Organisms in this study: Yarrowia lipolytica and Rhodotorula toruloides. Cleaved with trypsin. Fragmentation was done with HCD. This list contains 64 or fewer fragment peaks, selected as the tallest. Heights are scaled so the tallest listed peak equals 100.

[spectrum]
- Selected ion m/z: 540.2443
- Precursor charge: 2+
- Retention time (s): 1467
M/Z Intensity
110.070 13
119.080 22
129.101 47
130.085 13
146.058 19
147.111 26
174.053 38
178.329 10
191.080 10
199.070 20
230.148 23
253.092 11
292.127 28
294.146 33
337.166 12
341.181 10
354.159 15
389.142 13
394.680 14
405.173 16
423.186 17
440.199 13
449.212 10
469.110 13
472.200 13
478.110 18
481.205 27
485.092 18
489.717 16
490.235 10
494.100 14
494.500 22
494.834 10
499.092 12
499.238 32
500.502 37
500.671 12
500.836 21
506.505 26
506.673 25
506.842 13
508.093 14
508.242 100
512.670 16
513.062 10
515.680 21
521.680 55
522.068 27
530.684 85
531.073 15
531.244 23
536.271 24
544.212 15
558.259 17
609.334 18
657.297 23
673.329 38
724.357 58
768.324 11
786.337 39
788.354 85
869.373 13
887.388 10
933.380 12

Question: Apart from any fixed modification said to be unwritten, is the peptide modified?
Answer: The answer is yes: oxidation to kynurenine on W2 and oxidation on M7.

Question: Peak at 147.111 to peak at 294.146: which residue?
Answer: Subtraction gives 147.035, which matches the residue mass of methionine (M) with oxidation (147.035).

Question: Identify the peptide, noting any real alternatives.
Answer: TW(+3.99)DHLEM(+15.99)K (0.90)

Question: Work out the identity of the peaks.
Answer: p-CH4SO^2 = 508.242, y_6 = 788.354, y_6-CH4SO = 724.357, y_1-H2O = 129.101, b_6 = 786.337, y_5 = 673.329, y_2 = 294.146, b_2 = 292.127, y_7-NH3^2 = 481.205, y_1 = 147.111, y_4 = 536.271, y_2-CH4SO = 230.148, b_5 = 657.297, y_5-CH4SO = 609.334, y_3 = 423.186, y_7^2 = 489.717, y_3-H2O = 405.173, b_4 = 544.212, y_6^2 = 394.680, b_3-H2O = 389.142, imm(H) = 110.070, y_1-NH3 = 130.085, b_7-CH4SO = 869.373, b_7 = 933.380, y_5^2 = 337.166, b_6-H2O = 768.324